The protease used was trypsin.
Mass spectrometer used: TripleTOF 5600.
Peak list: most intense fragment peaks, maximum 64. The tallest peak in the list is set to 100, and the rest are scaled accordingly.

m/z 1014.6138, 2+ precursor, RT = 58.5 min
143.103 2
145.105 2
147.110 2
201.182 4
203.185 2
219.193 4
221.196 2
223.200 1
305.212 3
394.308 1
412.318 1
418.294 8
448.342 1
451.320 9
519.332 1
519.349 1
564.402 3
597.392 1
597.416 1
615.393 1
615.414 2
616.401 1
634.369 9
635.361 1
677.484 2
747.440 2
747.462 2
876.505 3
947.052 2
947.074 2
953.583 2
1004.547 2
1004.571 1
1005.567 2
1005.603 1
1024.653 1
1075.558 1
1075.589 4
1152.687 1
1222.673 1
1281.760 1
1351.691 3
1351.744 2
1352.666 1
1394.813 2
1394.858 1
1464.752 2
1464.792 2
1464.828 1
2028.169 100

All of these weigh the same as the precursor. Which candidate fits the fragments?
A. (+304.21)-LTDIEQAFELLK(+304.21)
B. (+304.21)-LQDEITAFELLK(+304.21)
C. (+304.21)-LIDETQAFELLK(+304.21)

(+304.21)-LTDIEQAFELLK(+304.21), labeled A. Matched b and y ions stand at 18 for A, 11 for B and 13 for C.

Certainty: confident
Ions assigned:
  2028.17 precursor+
  451.32 y1+
  634.37 b3+
  418.29 b1+
  1075.59 b7+
  876.51 b5+
  564.40 y2+
  305.21 whole tag
  1351.69 b9+
  747.46 b4+
  677.48 y3+
  953.58 y5+
  1394.81 y9+
  1004.55 b6+
  1464.79 b10+
  1222.67 b8+
  1024.65 y6+
  1281.76 y8+
  1152.69 y7+
  519.35 b2+
  1005.60 precursor-H2O++